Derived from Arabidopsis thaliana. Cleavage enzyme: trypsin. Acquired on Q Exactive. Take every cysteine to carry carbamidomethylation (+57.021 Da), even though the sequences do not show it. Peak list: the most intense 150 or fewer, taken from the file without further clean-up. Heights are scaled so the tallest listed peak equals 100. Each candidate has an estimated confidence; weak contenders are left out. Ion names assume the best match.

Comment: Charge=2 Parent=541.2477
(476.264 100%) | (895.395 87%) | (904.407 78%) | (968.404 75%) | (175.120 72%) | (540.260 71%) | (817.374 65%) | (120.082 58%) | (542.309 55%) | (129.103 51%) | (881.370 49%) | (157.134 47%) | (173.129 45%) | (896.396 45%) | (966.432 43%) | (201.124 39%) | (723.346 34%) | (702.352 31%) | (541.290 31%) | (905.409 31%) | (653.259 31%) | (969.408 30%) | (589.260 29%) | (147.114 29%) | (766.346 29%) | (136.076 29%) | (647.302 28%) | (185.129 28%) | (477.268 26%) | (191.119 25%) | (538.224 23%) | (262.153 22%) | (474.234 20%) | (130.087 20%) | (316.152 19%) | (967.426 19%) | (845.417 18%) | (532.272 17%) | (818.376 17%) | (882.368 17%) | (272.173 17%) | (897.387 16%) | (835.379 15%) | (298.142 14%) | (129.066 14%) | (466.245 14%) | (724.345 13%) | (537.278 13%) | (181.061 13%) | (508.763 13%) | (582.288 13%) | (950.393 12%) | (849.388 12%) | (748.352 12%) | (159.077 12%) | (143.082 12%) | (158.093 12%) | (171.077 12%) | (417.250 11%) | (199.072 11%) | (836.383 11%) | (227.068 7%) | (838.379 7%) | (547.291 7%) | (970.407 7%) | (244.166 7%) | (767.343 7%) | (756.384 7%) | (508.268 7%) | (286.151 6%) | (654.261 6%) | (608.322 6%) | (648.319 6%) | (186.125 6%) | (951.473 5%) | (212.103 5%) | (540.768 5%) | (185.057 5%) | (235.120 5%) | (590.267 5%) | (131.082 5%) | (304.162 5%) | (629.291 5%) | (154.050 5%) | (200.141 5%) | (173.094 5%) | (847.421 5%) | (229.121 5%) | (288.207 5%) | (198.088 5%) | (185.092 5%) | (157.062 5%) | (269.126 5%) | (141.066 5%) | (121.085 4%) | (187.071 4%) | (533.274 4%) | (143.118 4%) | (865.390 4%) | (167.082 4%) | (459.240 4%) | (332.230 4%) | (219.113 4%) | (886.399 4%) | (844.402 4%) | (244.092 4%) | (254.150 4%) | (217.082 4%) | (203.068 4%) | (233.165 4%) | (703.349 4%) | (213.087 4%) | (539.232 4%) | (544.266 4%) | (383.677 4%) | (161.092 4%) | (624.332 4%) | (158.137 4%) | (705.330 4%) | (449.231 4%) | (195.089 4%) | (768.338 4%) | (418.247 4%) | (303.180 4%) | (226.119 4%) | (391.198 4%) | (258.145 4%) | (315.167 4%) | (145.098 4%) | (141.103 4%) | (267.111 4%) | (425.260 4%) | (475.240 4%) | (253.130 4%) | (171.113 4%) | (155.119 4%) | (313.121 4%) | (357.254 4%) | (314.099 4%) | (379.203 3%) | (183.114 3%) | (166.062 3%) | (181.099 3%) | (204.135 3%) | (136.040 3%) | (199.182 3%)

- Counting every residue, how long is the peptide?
  The peptide has 9 residues.

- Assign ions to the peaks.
  y1 at 175.120; y2 at 262.153; y3 at 391.198; y4 at 538.224; y5 at 653.259; y6 at 766.346; y6²⁺ at 383.677; y7 at 881.370; y8 at 968.404; b2 at 201.124; b3 at 316.152; b5 at 544.266; y1-NH3 at 158.093; y4-CH4SO at 474.234; y5-CH4SO at 589.260; y7-CH4SO at 817.374; y8-CH4SO at 904.407; y8-H2O at 950.393; b2-H2O at 183.114; b3-H2O at 298.142; a2 at 173.129; y4-CH4SO+i at 475.240; y4+i at 539.232; y5-CH4SO+i at 590.267; y5+i at 654.261; y6+i at 767.343; y7-CH4SO+i at 818.376; y7+i at 882.368; y8-CH4SO+i at 905.409; y8+i at 969.408; y8+2i at 970.407

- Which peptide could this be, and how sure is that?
  ISDLDM(+15.99)ESR
P(correct): 0.99
Runners-up: none

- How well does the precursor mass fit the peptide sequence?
  Computed m/z 541.2451, giving +4.7 ppm error.

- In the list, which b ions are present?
  b2, b3 and b5.